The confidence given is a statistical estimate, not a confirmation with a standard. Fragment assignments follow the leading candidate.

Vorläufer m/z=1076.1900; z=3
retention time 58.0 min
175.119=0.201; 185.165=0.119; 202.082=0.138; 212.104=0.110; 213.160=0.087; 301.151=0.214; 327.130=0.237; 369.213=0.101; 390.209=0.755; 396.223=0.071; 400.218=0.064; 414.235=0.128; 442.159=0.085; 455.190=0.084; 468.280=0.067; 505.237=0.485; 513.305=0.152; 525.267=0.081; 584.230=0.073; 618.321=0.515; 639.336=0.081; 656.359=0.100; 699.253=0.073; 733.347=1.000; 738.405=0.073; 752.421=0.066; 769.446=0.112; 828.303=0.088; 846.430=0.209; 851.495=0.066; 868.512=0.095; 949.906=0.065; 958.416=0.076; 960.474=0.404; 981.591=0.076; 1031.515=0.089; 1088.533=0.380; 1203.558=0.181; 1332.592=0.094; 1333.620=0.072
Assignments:
y(1) +R	175.119
y(3) +SQ	390.209
y(4) +D	505.237
y(5) +L	618.321
y(6) +D	733.347
y(7) +I	846.430
y(8) +N	960.474
y(9) +A	1031.515
y(10) +G	1088.533
y(11) +D	1203.558
y(12) +E	1332.592
y(17)^2+	958.416
b(2) +LV	213.160
b(4) +SN	414.235
b(5) +V	513.305
b(8) +IEL	868.512
b(9) +L	981.591
y(5)-17^2+	301.151
y(17)-17^2+	949.906
b(4)-18	396.223
b(7)-17	738.405
b(8)-17	851.495
a(2)	185.165
int. SN	202.082
int. PN	212.104
int. DPN	327.130
int. VSNV	400.218
int. DPND	442.159
int. PNDQ	455.190
int. PNDQE	584.230
Potential peptides:
#1 LVSNVIELLDVDPNDQEEDGANIDLDSQR isolated at M+1 [0.90]
Calculated monoisotopic mass: 3224.5321 Da; Protein: 26S proteasome regulatory subunit 6A (PSMC3, P17980); Stretches of unproven order: L1-V2, S3-N4, I6-L8, D10-D12, P13-E17, S27-Q28

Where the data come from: The sample derives from Homo sapiens. Fragmented by HCD.